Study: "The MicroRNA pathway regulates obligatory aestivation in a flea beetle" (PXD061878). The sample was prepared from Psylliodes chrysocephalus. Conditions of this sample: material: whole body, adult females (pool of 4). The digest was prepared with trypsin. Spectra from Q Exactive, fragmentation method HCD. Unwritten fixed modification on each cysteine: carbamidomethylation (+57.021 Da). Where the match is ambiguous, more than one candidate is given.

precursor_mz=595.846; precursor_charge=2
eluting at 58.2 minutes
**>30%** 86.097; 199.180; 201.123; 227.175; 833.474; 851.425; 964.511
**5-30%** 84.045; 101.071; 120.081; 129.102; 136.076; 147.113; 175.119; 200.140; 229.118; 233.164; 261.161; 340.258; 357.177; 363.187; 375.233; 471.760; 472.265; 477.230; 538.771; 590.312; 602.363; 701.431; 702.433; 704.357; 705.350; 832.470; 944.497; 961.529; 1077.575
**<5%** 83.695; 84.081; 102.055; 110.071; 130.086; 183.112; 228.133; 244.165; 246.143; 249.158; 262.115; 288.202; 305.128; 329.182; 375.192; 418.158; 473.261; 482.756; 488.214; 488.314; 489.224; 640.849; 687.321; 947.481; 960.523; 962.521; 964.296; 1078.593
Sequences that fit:
  LLIFNLNTDK: 0.90
PTMs: none; Formula: C55H91N13O16; Calculated monoisotopic mass: 1189.6707 Da; Share of listed intensity explained: 55%; Backbone bonds with an ion: 7 of 9; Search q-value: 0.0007; Protein's organism: Psylliodes chrysocephalus
Peaks accounted for:
84.081,immonium K-NH3
86.097,immonium L/I
120.081,immonium F
129.102,y1-H2O
130.086,y1-NH3
147.113,y1
199.180,a2
200.140,int(NL-CO)
227.175,b2
228.133,int(NL)
233.164,int(IF-CO)
261.161,int(IF)
329.182,int(LNT)
340.258,b3
363.187,y3
477.230,y4
482.756,y8++
590.312,y5
687.321,y6-NH3
704.357,y6
851.425,y7
947.481,y8-NH3
964.511,y8
Further peaks fit a co-eluting peptide: DLQMVNISLR, charge 2, m/z 594.82; its peaks: y1 175.119, b2 229.118, y2 288.202, b3 357.177, y3 375.233, b4 488.214, y5 602.363, y6 701.431, y7 832.470, y8 960.523